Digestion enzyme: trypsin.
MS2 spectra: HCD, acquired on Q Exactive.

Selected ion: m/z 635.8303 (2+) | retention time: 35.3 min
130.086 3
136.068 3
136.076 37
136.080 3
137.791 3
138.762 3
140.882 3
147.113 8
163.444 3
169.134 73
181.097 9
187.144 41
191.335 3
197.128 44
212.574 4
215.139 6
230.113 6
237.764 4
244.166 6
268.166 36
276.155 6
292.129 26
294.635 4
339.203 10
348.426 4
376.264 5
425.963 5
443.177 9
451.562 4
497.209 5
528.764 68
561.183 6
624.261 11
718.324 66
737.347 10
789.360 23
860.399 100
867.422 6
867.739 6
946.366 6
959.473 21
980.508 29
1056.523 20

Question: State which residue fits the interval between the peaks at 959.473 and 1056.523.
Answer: The interval measures 97.050 and matches proline (P), residue mass 97.053.

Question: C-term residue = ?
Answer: Lysine, written K.

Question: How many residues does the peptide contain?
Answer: 12 amino acid residues.

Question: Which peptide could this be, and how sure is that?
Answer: TIPVAAPTDEEK
Confidence in the match: 99%

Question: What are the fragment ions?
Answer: y1-NH3+ = 130.086, y1+ = 147.113, a2+ = 187.144, b2-H2O+ = 197.128, b2+ = 215.139, int. PVA = 268.166, y2+ = 276.155, int. PVAA = 339.203, int. PTDE = 443.177, y10++ = 528.764, y6+ = 718.324, y7+ = 789.360, y8+ = 860.399, y9+ = 959.473, y10+ = 1056.523

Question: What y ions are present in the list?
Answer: y1, y2, y6, y7, y8, y9 and y10.

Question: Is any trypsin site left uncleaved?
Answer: Missed sites: 0.

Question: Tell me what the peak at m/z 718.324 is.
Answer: Ion: y6+. m/z: 718.324. Corresponds to the last 6 residues (PTDEEK), charge 1+.

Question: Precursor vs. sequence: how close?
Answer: The deviation from the calculated m/z of 635.8299 is +0.6 ppm.